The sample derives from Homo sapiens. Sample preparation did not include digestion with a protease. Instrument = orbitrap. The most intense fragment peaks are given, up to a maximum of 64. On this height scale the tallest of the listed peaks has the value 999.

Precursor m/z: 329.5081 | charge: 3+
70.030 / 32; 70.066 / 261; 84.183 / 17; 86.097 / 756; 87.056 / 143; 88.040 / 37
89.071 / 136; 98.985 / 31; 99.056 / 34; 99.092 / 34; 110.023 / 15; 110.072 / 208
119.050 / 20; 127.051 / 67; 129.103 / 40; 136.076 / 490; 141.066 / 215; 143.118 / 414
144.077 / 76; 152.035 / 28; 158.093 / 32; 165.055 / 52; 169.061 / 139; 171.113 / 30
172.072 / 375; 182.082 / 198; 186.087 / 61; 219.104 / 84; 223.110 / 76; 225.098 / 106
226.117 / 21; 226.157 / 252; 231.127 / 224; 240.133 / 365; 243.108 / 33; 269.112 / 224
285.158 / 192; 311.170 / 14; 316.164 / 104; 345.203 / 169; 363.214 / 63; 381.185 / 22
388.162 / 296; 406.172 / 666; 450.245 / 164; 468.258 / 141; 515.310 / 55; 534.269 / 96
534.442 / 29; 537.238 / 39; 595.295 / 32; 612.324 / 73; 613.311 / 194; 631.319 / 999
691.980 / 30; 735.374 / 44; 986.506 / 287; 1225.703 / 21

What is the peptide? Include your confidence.
1. ANGLPKHSY | 0.99

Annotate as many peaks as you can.
631.319 y5
86.097 Imm-L/I
406.172 y3
136.076 Imm-Y
143.118 internal GL-CO
172.072 internal NG
388.162 y3-H2O
986.506 parent
70.066 Imm-P
226.157 internal PK
269.112 y2
110.072 Imm-H
182.082 y1
613.311 y5-H2O
285.158 internal NGL
450.245 internal PKHS
87.056 Imm-N
169.061 b2-NH3
225.098 b3-H2O
316.164 y5^2
534.269 y4
144.077 internal NG-CO
363.214 internal PKH
186.087 b2
243.108 b3
158.093 a2
171.113 internal GL

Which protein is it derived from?
Sarcoplasmic/endoplasmic reticulum calcium ATPase regulator ARLN (ARLN, Q8WVX3), residues 36 to 44.